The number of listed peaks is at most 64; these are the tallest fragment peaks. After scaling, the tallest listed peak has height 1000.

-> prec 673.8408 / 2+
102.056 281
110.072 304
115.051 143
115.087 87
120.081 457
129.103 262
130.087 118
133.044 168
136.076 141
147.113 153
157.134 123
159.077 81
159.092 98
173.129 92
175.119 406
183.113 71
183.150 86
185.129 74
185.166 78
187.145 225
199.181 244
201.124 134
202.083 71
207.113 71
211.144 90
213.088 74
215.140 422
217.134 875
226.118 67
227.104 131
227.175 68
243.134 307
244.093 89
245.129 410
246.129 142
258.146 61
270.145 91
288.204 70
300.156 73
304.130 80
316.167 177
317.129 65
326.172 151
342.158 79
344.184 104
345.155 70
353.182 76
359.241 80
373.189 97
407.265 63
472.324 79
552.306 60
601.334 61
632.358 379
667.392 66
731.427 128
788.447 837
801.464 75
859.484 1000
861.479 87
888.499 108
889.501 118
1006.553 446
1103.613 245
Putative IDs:
- GGEPFAGVC(+57.02)LAIR - highly likely
PTMs: carbamidomethylation on C9
Intensity explained: 45%
Residues the ladder does not order: none
Labelled peaks: 102.056 [Imm-E], 115.051 [b2], 120.081 [Imm-F], 133.044 [Imm-C(cam)], 175.119 [y1], 244.093 [b3], 288.204 [y2], 316.167 [PFA internal], 317.129 [GVC(+57.02) internal], 359.241 [y3], 373.189 [VC(+57.02)L internal], 472.324 [y4], 552.306 [y10²⁺], 632.358 [y5], 731.427 [y6], 788.447 [y7], 859.484 [y8], 1006.553 [y9], 1103.613 [y10]

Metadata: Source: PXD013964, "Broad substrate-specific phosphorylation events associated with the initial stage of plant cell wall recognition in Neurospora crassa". This sample is of Neurospora crassa origin. Conditions of this sample: strain: FGSC 2489; genotype: wild type; medium: Vogel's salts, pre-grown on 2% sucrose; treatment: cellobiose; dose: 0.5%; time: 2 minute. The sample was digested using trypsin. Instrument = Q Exactive.